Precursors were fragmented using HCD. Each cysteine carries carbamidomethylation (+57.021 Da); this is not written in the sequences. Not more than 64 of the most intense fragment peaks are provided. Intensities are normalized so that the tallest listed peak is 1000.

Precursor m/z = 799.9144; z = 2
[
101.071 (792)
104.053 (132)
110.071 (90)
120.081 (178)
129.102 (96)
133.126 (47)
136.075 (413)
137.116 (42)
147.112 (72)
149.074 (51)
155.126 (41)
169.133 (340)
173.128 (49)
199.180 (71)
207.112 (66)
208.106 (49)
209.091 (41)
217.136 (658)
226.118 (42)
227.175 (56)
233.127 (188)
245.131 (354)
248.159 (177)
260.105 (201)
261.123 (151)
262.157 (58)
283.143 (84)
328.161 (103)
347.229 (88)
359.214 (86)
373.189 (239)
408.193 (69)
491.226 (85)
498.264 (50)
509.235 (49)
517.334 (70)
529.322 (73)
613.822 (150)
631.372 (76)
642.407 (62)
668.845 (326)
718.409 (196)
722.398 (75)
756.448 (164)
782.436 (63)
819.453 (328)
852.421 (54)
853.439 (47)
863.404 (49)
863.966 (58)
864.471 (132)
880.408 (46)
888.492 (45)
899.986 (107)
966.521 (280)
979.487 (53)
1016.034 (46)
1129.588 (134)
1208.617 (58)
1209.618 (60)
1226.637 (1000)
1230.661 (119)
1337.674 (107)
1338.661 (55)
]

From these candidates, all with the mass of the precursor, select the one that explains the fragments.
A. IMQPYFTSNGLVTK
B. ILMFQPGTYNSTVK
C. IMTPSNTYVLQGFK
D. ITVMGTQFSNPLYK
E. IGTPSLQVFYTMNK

IMQPYFTSNGLVTK (A). Ion types: b and y; matched: 13 for A, 3 for B, 2 for C, 1 for D and 2 for E.

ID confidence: 0.99
Fragment annotation: Q immonium = 101.07 | M immonium = 104.05 | F immonium = 120.08 | y1-H2O = 129.10 | Y immonium = 136.08 | y1 = 147.11 | a2 = 217.14 | QP internal = 226.12 | PY-CO internal = 233.13 | b2 = 245.13 | y2 = 248.16 | MQ internal = 260.11 | PY internal = 261.12 | y3 = 347.23 | b3 = 373.19 | PYF internal = 408.19 | PYFT internal = 509.24 | y5 = 517.33 | y11²⁺ = 613.82 | y6 = 631.37 | y12-H2O²⁺ = 668.85 | y7 = 718.41 | y8 = 819.45 | b7-H2O = 863.40 | y9 = 966.52 | y10 = 1129.59 | y11-H2O = 1208.62 | y11-NH3 = 1209.62 | y11 = 1226.64 | y12-NH3 = 1337.67